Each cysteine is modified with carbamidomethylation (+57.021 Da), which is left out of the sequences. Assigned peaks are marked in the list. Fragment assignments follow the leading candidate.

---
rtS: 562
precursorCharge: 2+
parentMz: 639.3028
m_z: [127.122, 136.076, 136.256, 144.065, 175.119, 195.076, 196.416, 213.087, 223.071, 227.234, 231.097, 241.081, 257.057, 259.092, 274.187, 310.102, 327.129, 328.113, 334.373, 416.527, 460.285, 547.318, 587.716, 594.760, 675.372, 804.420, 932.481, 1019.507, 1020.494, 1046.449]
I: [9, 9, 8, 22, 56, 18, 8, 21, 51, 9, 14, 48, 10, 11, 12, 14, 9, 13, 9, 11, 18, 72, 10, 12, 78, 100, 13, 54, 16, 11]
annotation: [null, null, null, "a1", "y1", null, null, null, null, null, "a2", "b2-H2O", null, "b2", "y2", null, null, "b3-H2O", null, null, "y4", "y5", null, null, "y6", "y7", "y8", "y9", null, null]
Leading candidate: [Acetyl]-ESSQEQSSVVR, secure, 99%
Precursor error: +1.2 ppm
From protein: Kallikrein-6 (KLK6, Q92876)
Position in protein: 81-91
Stretches of unproven order: E1-S2, S8-V9

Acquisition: Derived from Homo sapiens. Development of a multiplex selected reaction monitoring assay for 15 human tissue kallikreins using synthetic heavy-labeled peptides. Performance was tested on several mass spectrometers and on seminal plasma, sweat and cervico-vaginal fluid. Synthetic kallikrein peptides and digested biological samples (seminal plasma, sweat) analysed on Q Exactive Plus; KLK4 immunoenrichment of seminal plasma. Proteolytic enzyme: trypsin. For these spectra the fragmentation method was HCD.